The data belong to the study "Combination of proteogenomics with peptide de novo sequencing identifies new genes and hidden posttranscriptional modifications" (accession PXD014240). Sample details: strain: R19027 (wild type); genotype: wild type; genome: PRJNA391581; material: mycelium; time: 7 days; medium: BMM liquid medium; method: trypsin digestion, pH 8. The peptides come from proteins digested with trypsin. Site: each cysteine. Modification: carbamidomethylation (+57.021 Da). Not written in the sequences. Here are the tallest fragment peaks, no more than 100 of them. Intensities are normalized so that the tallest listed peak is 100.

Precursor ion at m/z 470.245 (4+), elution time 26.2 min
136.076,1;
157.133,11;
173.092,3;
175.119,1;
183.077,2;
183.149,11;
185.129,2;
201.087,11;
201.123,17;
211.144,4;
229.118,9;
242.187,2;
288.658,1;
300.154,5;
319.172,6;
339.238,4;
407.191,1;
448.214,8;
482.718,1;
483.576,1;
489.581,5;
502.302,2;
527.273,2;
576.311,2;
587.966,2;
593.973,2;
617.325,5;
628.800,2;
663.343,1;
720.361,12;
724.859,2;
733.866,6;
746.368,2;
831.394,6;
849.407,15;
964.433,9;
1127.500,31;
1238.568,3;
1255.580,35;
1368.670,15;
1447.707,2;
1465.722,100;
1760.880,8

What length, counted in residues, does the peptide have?
17 residues.

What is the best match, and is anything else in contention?
VEAIPLKYDEGSKEGSR
Reliability: 0.99

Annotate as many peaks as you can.
y(13) (1465.72), y(11) (1255.58), y(10) (1127.50), a(2) (201.12), y(12) (1368.67), y(8) (849.41), y(7) (720.36), internal AI-CO (157.13), internal IP-CO (183.15), internal EA (201.09), b(2) (229.12), y(9) (964.43), y(4) (448.21), y(16)-H2O (1760.88), y(8)-H2O (831.39), y(3) (319.17), internal PLKYD (617.33), b(3) (300.15), internal IP (211.14), internal PLK (339.24), y(11)-NH3 (1238.57), internal EA-CO (173.09), internal EA-H2O (183.08), y(13)-H2O (1447.71), internal PLKYDE (746.37), y(5) (576.31), internal PLKY (502.30), internal AI (185.13), internal LK (242.19), y(13)-NH3 2+ (724.86), internal KYD (407.19), y(9) 2+ (482.72), y(1) (175.12), immonium Y (136.08), y(5) 2+ (288.66), y(6) (663.34)

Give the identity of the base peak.
m/z 1465.722, ion y(13), the last 13 residues (PLKYDEGSKEGSR), charge 1+.